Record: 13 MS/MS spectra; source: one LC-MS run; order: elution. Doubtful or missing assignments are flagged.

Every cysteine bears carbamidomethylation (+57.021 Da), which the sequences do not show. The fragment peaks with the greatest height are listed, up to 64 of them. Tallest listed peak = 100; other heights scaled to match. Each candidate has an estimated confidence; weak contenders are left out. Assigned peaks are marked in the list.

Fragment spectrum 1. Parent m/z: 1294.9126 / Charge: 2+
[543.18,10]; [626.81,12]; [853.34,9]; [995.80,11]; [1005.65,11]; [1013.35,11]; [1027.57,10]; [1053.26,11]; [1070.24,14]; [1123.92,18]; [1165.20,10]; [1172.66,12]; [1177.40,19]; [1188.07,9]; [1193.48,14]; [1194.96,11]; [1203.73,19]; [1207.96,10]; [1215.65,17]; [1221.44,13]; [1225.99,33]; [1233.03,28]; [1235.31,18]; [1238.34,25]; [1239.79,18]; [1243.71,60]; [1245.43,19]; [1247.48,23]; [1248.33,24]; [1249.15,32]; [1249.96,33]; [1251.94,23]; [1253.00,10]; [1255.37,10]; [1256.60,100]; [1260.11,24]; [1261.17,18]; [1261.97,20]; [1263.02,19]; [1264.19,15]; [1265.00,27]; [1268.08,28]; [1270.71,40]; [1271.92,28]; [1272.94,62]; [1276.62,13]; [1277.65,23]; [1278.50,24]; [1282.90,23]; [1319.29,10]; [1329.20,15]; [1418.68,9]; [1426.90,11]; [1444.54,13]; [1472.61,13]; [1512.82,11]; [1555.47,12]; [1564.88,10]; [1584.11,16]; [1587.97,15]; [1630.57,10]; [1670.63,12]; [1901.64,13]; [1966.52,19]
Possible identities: none found

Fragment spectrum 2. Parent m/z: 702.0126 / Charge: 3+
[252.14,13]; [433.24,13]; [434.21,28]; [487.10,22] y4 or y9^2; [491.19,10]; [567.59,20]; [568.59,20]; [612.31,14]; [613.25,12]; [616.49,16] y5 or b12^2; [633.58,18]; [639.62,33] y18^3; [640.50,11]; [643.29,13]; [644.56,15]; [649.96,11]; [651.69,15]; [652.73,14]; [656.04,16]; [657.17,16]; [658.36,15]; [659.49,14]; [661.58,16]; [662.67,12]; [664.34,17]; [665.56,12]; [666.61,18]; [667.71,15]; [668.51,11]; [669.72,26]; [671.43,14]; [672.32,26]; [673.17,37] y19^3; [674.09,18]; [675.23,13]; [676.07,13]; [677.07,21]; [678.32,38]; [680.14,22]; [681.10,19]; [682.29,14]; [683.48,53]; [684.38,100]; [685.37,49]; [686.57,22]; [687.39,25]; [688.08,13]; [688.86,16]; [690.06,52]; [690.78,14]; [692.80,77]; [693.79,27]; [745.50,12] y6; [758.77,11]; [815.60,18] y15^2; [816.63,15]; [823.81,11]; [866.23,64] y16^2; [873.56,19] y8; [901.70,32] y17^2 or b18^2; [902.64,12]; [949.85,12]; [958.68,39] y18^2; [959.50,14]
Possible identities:
1. STNATNSNVKDVGAEEPSRK (confidence 99%)
Chemical formula: C84H142N28O35 | Error: -1.6 ppm | Explained intensity: 20% | Bonds covered: 6 of 19 | Residues the ladder does not order: N3-A4, N6-V12, G13-A14, E15-K20

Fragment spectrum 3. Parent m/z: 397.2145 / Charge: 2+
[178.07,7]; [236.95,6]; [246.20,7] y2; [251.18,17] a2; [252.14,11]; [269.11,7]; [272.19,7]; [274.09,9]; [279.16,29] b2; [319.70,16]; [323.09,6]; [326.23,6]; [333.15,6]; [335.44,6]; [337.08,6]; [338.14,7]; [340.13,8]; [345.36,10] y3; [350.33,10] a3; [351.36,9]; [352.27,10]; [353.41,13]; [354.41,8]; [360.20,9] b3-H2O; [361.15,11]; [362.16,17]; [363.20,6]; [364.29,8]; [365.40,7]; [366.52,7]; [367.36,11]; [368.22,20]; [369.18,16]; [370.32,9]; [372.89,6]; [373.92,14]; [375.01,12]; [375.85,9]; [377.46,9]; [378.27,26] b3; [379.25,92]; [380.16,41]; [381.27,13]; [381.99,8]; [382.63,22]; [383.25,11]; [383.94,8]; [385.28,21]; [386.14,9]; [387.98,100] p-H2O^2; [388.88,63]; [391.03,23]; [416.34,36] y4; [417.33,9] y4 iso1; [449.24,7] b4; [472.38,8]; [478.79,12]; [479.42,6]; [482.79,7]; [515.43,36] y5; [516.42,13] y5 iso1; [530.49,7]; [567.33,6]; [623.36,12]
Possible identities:
1. DYVAVAR (confidence 75%)

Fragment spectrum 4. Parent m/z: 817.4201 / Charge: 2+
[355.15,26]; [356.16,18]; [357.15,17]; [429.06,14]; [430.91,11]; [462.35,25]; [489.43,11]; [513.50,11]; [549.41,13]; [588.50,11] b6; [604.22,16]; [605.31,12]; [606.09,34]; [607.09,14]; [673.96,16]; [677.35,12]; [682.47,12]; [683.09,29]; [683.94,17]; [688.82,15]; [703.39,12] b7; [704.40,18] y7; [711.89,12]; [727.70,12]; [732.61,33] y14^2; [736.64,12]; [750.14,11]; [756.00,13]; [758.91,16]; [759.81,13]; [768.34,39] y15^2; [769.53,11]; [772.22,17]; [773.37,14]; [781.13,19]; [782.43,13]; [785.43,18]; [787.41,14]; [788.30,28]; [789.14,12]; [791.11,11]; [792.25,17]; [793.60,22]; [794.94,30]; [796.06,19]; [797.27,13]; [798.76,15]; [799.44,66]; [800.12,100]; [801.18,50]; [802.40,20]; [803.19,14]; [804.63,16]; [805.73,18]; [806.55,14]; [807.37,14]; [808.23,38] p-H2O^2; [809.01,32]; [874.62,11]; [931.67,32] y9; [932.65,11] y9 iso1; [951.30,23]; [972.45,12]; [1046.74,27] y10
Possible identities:
1. VASGCLDINSSVKGAR (confidence 90%)
Chemical formula: C66H116N22O24S | Error: +0.2 ppm | Explained intensity: 17% | Bonds covered: 5 of 15 | Residues the ladder does not order: S3-L6, I8-N9, S10-R16

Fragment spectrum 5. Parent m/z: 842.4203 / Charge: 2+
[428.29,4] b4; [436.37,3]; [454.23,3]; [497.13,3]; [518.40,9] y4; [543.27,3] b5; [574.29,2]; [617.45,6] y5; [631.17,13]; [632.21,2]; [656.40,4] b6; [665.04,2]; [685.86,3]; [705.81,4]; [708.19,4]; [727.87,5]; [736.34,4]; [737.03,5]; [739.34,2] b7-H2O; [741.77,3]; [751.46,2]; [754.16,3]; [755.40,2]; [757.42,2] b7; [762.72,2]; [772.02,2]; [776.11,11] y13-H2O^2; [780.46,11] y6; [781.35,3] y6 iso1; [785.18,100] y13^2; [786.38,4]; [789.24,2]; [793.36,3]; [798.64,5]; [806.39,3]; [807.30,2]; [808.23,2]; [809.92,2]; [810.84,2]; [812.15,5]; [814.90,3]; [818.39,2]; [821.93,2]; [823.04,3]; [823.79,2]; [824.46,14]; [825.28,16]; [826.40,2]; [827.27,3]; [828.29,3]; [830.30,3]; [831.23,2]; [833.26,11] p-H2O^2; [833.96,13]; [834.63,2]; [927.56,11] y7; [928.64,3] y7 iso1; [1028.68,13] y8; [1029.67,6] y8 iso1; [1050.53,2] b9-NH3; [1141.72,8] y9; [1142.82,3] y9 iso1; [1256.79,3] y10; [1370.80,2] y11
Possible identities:
1. DPTNDLTFYVSQKR (confidence 99%)
Chemical formula: C74H114N20O25 | Error: -0.2 ppm | Explained intensity: 56% | Bonds covered: 9 of 13 | Residues the ladder does not order: P2-T3, S11-R14

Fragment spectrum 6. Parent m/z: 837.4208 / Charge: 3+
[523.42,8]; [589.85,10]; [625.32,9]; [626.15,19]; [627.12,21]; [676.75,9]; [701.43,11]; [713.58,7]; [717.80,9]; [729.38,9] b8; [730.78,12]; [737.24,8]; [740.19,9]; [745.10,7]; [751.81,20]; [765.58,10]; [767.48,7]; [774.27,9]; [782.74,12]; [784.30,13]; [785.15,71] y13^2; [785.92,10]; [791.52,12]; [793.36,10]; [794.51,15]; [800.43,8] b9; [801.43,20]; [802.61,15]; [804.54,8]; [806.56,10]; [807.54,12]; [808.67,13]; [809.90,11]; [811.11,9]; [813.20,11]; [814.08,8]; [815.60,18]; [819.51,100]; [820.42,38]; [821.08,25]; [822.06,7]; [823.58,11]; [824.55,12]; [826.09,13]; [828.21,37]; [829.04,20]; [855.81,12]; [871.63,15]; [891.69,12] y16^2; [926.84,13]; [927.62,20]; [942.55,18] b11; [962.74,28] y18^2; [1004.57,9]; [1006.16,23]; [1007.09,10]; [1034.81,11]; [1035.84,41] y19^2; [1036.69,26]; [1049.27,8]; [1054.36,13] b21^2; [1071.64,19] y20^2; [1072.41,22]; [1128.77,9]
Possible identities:
1. VGVLAM(ox)AAAAAPPPVKDCEIEPCK (confidence 90%)
Chemical formula: C108H180N28O34S3 | Error: +1.1 ppm | Explained intensity: 21% | Bonds covered: 7 of 23 | Residues the ladder does not order: V1-L4, P12-E21, P22-K24

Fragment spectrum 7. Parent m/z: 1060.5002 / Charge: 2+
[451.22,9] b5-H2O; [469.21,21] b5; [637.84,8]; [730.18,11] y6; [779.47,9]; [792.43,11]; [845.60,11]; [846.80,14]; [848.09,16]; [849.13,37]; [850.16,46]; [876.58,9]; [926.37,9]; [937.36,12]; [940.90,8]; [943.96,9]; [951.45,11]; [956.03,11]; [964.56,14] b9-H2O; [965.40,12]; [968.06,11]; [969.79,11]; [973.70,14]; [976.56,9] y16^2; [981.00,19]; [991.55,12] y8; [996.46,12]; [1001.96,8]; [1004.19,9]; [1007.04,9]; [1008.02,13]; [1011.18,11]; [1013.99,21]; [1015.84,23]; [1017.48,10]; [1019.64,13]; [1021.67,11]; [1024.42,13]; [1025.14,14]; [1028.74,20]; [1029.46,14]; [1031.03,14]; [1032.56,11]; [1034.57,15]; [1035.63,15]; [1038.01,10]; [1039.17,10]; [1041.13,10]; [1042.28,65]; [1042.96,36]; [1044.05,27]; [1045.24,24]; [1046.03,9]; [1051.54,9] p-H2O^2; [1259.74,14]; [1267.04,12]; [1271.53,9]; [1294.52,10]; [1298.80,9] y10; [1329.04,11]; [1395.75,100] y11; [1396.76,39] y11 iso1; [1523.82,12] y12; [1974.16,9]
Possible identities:
1. (pyro)-QGVNSQKPCFFNSYYIGK (confidence 90%)
Chemical formula: C97H138N24O28S | Error: +1.2 ppm | Explained intensity: 24% | Bonds covered: 7 of 17 | Residues the ladder does not order: Q1-G2, V3-S5, C9-F10, F11-N12, S13-K18

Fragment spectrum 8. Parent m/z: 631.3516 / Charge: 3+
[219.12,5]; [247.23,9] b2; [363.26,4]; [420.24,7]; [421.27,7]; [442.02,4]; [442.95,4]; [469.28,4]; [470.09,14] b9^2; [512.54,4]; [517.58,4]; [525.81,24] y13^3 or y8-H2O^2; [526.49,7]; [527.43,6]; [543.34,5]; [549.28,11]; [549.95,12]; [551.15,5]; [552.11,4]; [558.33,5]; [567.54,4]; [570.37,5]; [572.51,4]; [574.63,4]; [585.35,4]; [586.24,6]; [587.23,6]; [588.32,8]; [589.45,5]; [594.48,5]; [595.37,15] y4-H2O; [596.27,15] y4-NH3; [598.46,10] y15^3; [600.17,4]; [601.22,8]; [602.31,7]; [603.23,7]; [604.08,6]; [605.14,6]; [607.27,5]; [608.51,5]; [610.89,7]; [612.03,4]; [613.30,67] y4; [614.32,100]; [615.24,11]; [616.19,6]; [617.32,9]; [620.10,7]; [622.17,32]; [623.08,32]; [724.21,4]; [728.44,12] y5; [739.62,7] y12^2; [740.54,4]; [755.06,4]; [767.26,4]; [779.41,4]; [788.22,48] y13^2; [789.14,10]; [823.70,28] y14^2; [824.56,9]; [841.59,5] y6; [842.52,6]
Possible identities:
1. VFAPPKPSNILDYFRK (confidence 99%)
Chemical formula: C91H138N22O22 | Error: -1.4 ppm | Explained intensity: 36% | Bonds covered: 8 of 15 | Residues the ladder does not order: P5-N9, Y13-K16

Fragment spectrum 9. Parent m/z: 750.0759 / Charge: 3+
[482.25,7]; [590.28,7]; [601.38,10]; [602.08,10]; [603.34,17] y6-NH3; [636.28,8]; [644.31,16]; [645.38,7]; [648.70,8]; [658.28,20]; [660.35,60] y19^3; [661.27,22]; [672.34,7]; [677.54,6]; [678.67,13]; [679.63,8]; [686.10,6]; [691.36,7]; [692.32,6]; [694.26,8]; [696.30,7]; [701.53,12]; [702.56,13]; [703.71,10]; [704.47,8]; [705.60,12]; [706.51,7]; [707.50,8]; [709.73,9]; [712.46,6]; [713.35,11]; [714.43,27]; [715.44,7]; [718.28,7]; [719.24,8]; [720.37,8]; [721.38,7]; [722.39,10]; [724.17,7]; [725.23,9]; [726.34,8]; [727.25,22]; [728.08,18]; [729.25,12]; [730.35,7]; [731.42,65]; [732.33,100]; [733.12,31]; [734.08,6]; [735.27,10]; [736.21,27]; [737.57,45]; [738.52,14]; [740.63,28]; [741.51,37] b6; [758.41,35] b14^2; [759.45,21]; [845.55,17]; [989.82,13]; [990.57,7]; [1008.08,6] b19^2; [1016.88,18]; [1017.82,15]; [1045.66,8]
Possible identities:
1. RIDLSRISLESSASLEGSLSK (confidence 90%)
Chemical formula: C94H166N28O35 | Error: -0.5 ppm | Explained intensity: 15% | Bonds covered: 4 of 20 | Residues the ladder does not order: R1-I2, D3-R6, I7-S14, L15-L19, S20-K21

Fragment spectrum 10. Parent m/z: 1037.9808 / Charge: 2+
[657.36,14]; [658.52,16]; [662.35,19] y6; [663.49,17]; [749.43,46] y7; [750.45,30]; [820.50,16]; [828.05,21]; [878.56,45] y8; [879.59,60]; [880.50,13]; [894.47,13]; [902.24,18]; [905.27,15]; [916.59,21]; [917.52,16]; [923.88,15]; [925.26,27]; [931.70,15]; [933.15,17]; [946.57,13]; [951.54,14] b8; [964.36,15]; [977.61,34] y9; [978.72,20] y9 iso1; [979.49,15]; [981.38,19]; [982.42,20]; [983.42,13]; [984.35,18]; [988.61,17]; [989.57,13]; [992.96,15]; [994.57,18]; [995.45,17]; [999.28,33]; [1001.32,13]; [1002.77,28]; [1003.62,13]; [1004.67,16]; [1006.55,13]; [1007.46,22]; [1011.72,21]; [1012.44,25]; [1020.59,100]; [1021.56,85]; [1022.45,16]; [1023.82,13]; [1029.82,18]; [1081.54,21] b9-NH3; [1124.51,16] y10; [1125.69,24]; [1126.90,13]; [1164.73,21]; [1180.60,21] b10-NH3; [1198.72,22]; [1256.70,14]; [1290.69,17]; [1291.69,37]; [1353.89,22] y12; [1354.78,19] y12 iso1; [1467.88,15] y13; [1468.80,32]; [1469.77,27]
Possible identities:
1. EDYSLNNDFVESSTSVLR (confidence 90%)
Chemical formula: C88H135N23O35 | Error: -1.0 ppm | Explained intensity: 20% | Bonds covered: 7 of 17 | Residues the ladder does not order: E1-L5, N7-D8, S13-R18

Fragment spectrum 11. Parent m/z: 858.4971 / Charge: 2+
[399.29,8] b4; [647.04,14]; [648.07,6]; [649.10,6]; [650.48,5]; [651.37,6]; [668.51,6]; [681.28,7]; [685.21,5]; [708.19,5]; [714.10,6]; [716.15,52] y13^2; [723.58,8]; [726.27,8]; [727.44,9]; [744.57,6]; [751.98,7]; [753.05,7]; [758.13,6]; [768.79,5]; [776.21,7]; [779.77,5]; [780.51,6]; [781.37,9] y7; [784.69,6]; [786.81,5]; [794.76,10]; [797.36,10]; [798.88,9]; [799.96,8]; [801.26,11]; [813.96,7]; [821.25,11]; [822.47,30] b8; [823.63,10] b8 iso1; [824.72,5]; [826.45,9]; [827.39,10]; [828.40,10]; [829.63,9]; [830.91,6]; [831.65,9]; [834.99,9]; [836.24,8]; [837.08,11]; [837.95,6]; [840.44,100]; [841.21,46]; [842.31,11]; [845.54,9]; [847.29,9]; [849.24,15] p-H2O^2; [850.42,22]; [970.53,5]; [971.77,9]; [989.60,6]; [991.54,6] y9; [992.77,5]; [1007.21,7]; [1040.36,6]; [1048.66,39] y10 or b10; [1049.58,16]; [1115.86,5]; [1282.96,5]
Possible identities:
1. GIDIIRGPILSFASTR (confidence 99%)
Chemical formula: C77H130N22O22 | Error: +3.9 ppm | Explained intensity: 23% | Bonds covered: 5 of 15 | Residues the ladder does not order: G1-D3, I5-G7, L10-R16

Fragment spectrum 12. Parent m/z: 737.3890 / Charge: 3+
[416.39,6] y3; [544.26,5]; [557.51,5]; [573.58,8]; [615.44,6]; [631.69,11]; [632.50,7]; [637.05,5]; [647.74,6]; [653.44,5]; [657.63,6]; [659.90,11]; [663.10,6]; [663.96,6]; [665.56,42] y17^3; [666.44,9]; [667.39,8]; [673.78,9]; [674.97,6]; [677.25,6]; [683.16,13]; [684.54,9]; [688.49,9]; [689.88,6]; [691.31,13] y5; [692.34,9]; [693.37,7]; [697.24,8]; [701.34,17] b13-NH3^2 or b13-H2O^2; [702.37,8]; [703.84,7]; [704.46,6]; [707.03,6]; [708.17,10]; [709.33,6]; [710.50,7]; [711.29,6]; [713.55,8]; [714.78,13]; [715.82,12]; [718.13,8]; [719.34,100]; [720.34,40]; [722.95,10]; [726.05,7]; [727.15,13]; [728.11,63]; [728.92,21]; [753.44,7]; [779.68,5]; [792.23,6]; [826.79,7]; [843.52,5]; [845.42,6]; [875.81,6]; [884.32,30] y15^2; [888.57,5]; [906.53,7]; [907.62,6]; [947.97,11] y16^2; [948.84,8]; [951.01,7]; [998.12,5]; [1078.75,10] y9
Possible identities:
1. TDVKDFVTLLTANTCDIRK (confidence 90%)
Chemical formula: C95H160N26O32S | Error: +1.8 ppm | Explained intensity: 17% | Bonds covered: 6 of 18 | Residues the ladder does not order: T1-D2, D5-L10, T11-T14, C15-D16, I17-K19

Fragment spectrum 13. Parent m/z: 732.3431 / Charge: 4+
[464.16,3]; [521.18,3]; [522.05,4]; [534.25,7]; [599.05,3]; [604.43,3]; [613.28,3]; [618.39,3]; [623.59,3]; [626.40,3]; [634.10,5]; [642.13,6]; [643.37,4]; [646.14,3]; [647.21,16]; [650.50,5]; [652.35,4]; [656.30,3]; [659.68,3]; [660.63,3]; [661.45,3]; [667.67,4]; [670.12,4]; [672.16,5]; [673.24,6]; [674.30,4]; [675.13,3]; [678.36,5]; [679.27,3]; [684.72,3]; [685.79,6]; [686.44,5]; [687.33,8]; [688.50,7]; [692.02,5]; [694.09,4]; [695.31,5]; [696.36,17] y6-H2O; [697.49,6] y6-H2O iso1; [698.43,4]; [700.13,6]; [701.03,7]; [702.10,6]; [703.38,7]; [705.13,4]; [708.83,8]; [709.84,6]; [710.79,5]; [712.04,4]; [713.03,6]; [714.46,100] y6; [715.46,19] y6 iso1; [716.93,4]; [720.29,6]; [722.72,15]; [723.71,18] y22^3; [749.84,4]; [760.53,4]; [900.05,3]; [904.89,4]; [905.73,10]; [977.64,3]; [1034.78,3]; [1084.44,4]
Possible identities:
1. GAAEGSGGDGEGPPGEAGAEKSSSAVAPQRSR (confidence 60%)

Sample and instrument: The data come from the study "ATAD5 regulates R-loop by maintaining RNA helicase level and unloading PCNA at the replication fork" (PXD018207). Organism: Homo sapiens. The study asks how ATAD5, a PCNA unloader, limits R-loops at transcription-replication conflicts. Strep-tagged ATAD5 was pulled down from nuclear extracts of transfected HEK293T cells and compared with mock pull-downs to identify interacting proteins such as RNA helicases. Sample conditions: strain: HEK293T; material: nuclear extract; treatment: bait Strep-tagII-ATAD5; extract: Strep-Tactin pull-down. The proteins were cleaved with trypsin. Spectra were recorded on Orbitrap Fusion Lumos using CID fragmentation. MS2 resolution: low (0.5 m/z tolerance).